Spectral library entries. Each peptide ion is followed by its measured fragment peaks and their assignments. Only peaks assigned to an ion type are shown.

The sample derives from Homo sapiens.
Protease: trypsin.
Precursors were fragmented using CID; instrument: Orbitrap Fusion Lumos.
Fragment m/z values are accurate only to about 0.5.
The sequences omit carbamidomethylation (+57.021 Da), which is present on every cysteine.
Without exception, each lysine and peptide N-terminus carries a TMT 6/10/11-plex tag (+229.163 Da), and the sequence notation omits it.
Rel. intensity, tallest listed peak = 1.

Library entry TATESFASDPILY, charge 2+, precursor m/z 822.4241
'295.15': 0.11 [y2]
'505.35': 0.36 [y4]
'620.31': 0.14 [y5]
'707.39': 0.11 [y6]
'719.39': 0.05 [b5]
'778.37': 0.12 [y7]
'813.48': 0.11 [precursor-H2O²⁺]
'866.44': 0.18 [b6]
'937.48': 0.26 [b7]
'1024.54': 0.21 [b8]
'1121.56': 0.04 [b9-H2O]
'1139.55': 1.00 [b9]
'1140.52': 0.04 [b9+i]
'1349.70': 0.42 [b11]
ID confidence: secure, 99%

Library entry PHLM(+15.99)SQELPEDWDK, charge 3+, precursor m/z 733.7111
'362.76': 0.03 [b4²⁺]
'376.29': 0.12 [y1]
'464.23': 0.03 [b2]
'470.33': 0.09 [b6²⁺]
'491.36': 0.18 [y2]
'509.84': 0.70 [y6²⁺]
'534.83': 0.84 [b7²⁺]
'559.39': 0.07 [b3-H2O]
'566.28': 0.09 [y7²⁺]
'577.39': 0.16 [b3]
'591.39': 1.00 [b8²⁺]
'639.85': 0.04 [b9²⁺]
'677.40': 0.19 [y3]
'678.39': 0.02 [y3+i]
'704.42': 0.11 [b10²⁺]
'724.56': 0.07 [b4]
'761.97': 0.22 [b11²⁺]
'792.37': 0.15 [y4]
'793.33': 0.03 [y4+i]
'811.47': 0.02 [b5]
'854.97': 0.12 [b12²⁺]
'912.58': 0.13 [b13²⁺]
'939.47': 0.02 [b6]
'1000.45': 0.03 [y6-H2O]
'1018.50': 0.96 [y6]
'1019.49': 0.19 [y6+i]
'1068.55': 0.07 [b7]
'1069.52': 0.02 [b7+i]
'1131.52': 0.04 [y7]
'1181.54': 0.42 [b8]
'1182.52': 0.11 [b8+i]
ID confidence: secure, 99%